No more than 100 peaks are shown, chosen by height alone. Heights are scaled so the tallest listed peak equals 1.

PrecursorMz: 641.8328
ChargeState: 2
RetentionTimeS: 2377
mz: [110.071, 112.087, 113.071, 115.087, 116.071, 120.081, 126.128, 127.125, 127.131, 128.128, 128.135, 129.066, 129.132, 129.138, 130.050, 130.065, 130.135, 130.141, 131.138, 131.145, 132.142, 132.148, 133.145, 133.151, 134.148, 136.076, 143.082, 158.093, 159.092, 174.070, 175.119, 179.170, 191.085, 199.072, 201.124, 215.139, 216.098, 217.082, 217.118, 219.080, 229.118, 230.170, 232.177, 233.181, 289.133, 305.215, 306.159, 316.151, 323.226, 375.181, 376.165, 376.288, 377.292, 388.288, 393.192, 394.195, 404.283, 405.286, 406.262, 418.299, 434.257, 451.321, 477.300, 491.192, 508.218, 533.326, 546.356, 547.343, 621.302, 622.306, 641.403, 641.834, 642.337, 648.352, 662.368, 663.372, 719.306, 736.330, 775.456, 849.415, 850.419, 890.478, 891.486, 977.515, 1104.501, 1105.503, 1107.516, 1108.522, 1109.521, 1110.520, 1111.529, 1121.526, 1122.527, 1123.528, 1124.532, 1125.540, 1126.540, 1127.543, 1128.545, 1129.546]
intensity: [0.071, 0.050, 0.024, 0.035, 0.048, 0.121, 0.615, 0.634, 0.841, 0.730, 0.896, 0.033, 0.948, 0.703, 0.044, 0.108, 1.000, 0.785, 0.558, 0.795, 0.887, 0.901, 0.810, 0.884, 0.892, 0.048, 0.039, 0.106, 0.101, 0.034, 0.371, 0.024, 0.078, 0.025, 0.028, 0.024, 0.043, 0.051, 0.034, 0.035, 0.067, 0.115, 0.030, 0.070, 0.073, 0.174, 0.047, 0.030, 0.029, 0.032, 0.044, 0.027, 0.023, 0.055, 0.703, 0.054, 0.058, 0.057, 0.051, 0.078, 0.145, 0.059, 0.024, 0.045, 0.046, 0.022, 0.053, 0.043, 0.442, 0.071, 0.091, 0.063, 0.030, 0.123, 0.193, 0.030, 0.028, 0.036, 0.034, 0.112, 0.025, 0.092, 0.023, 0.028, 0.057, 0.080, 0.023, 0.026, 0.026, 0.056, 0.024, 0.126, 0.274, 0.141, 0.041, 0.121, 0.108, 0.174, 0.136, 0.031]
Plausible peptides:
1. [TMTpro]-EIDLDSMR - 99%
Formula: C47[13C]7H92N12[15N]2O19S
Error: -3.8 ppm
Species: Homo sapiens
Termini: one end was not made by the enzyme
Identified fragments:
  112.087 immonium R-NH3
  126.128 reporter
  127.125 reporter
  127.131 reporter
  128.128 reporter
  128.135 reporter
  129.132 reporter
  129.138 reporter
  130.135 reporter
  130.141 reporter
  131.138 reporter
  131.145 reporter
  132.142 reporter
  132.148 reporter
  133.145 reporter
  133.151 reporter
  134.148 reporter
  158.093 y1-NH3
  175.119 y1
  191.085 int SM-CO
  201.124 int ID-CO
  219.080 int SM
  229.118 int ID
  289.133 y2-NH3
  305.215 whole tag
  306.159 y2
  316.151 int LDS
  375.181 y3-H2O
  376.165 y3-NH3
  393.192 y3
  394.195 y3+i
  406.262 a1
  434.257 b1
  491.192 y4-NH3
  508.218 y4
  547.343 b2
  621.302 y5
  622.306 y5+i
  641.834 parent²⁺
  642.337 parent²⁺+i
  662.368 b3
  663.372 b3+i
  719.306 y6-NH3
  736.330 y6
  775.456 b4
  849.415 y7
  850.419 y7+i
  890.478 b5
  891.486 b5+i
  977.515 b6

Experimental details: In terms of species, the sample is from Homo sapiens. Sample conditions: strain: LNCaP; material: nuclear lysate. Enzyme used for proteolysis: trypsin. Instrument used: Orbitrap Exploris 480. Fragmentation used: HCD.